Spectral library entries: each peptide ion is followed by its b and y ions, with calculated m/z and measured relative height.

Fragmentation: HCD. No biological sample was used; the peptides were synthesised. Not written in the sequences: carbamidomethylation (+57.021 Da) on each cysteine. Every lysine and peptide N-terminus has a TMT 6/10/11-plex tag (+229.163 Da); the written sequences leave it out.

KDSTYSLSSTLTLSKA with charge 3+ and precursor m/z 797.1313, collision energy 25
351.731 22.0 "b2^2"
395.247 3.0 "b3^2"
431.284 2.0 "y6^2"
445.771 5.0 "b4^2"
447.313 36.0 "y2"
527.303 14.0 "b5^2"
534.345 100.0 "y3"
570.819 19.0 "b6^2"
627.361 44.0 "b7^2"
647.429 55.0 "y4"
670.877 36.0 "b8^2"
714.393 26.0 "b9^2"
748.477 91.0 "y5"
764.917 58.0 "b10^2"
821.459 67.0 "b11^2"
861.561 29.0 "y6"
871.982 48.0 "b12^2"
928.524 24.0 "b13^2"
962.608 12.0 "y7"
972.041 19.0 "b14^2"
1049.640 9.0 "y8"
1136.672 15.0 "y9"

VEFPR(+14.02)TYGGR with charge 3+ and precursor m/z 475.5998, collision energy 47
175.119 32.0 "y1"
232.140 4.0 "y2"
289.162 20.0 "y3"
329.239 46.0 "b1"
410.725 4.0 "y7^2"
436.763 2.0 "b5^2"
452.225 22.0 "y4"
458.281 100.0 "b2"
484.259 4.0 "y8^2"
548.780 1.0 "y9^2"
553.273 26.0 "y5"
605.350 25.0 "b3"

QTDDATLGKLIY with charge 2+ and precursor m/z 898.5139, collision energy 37
358.229 50.0 "b1"
459.276 15.0 "b2"
574.303 56.0 "b3"
689.330 95.0 "b4"
694.893 100.0 "b9^2"
751.435 61.0 "b10^2"
760.367 29.0 "b5"
765.507 12.0 "y4"
807.977 25.0 "b11^2"
822.529 31.0 "y5"
861.415 35.0 "b6"
935.613 13.0 "y6"
974.499 20.0 "b7"
1031.521 26.0 "b8"
1036.660 10.0 "y7"
1107.698 20.0 "y8"
1222.724 10.0 "y9"
1337.751 4.0 "y10"
1388.779 2.0 "b9"
1438.799 10.0 "y11"

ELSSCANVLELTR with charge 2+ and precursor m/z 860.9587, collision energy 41
175.119 70.0 "y1"
276.167 14.0 "y2"
359.213 100.0 "b1"
389.251 38.0 "y3"
472.297 34.0 "b2"
518.293 11.0 "y4"
559.329 28.0 "b3"
631.377 11.0 "y5"
646.361 20.0 "b4"
730.446 7.0 "y6"
806.392 29.0 "b5"
844.489 5.0 "y7"
877.429 29.0 "b6"
915.526 8.0 "y8"
991.472 56.0 "b7"
1075.556 6.0 "y9"
1090.540 15.0 "b8"
1162.589 8.0 "y10"
1203.624 4.0 "b9"
1249.620 13.0 "y11"
1332.667 3.0 "b10"
1362.705 14.0 "y12"

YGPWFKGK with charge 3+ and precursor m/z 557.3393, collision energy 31
376.276 9.0 "y1"
393.234 37.0 "b1"
395.781 14.0 "y3^2"
433.297 19.0 "y2"
450.255 23.0 "b2"
469.315 14.0 "y4^2"
562.355 6.0 "y5^2"
610.881 38.0 "y6^2"
619.360 19.0 "b6^2"
639.392 100.0 "y7^2"
647.871 7.0 "b7^2"
733.387 8.0 "b4"
790.555 4.0 "y3"
880.456 8.0 "b5"

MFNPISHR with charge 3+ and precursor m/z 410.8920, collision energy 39
156.593 2.0 "y2^2"
175.119 62.0 "y1"
200.109 2.0 "y3^2"
305.177 6.0 "y5^2"
312.178 10.0 "y2"
361.211 70.0 "b1"
399.210 100.0 "y3"
508.279 46.0 "b2"
512.294 23.0 "y4"
609.347 14.0 "y5"
622.322 59.0 "b3"

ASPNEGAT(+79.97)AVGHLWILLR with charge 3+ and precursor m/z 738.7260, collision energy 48
175.119 52.0 "y1"
288.203 10.0 "y2"
301.207 41.0 "b1"
388.239 100.0 "b2"
401.287 13.0 "y3"
514.371 14.0 "y4"
599.335 58.0 "b4"
700.450 26.0 "y5"
728.378 25.0 "b5"
785.399 25.0 "b6"
813.535 23.0 "y6"
856.436 6.0 "b7"
950.593 6.0 "y7"
1007.615 17.0 "y8"
1106.683 5.0 "y9"
1177.720 5.0 "y10"

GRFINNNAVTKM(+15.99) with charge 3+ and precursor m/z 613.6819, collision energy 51
166.053 13.0 "y1"
222.150 50.0 "b2^2"
287.192 16.7 "b1"
295.684 7.4 "b3^2"
352.226 5.6 "b4^2"
409.248 25.9 "b5^2"
443.293 25.9 "b2"
466.269 46.3 "b6^2"
523.291 100.0 "b7^2"
558.809 18.5 "b8^2"
590.361 13.0 "b3"
703.445 13.0 "b4"
817.488 20.4 "b5"
931.531 25.9 "b6"
1045.574 20.4 "b7"
1116.611 5.6 "b8"

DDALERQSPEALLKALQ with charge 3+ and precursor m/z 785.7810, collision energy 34
147.076 20.0 "y1"
260.160 10.0 "y2"
345.197 33.3 "b1"
460.224 100.0 "b2"
465.248 58.3 "b6^2"
529.277 15.0 "b7^2"
531.261 25.0 "b3"
572.793 28.3 "b8^2"
644.345 33.3 "b4"
685.841 84.9 "b10^2"
688.456 51.7 "y4"
721.360 21.7 "b11^2"
773.388 38.3 "b5"
777.902 48.3 "b12^2"
791.978 50.0 "y12^2"
801.540 33.3 "y5"
834.444 31.7 "b13^2"
914.624 23.3 "y6"
948.559 78.3 "y15^2"
985.661 26.7 "y7"
1006.073 48.3 "y16^2"
1013.073 21.7 "b14^2"
1211.756 31.7 "y9"
1298.788 13.3 "y10"
1426.847 8.3 "y11"

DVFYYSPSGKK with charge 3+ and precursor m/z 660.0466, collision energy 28
345.197 41.0 "b1"
367.270 3.0 "y2^2"
376.276 16.0 "y1"
395.781 16.0 "y3^2"
444.266 32.0 "b2"
487.824 100.0 "y5^2"
531.340 52.0 "y6^2"
591.334 34.0 "b3"
612.871 41.0 "y7^2"
694.403 36.0 "y8^2"
754.397 31.0 "b4"
767.937 44.0 "y9^2"
801.932 10.0 "b10^2"
817.471 28.0 "y10^2"
877.587 5.0 "y4"
917.461 13.0 "b5"
974.640 12.0 "y5"
1004.493 15.0 "b6"
1061.672 7.0 "y6"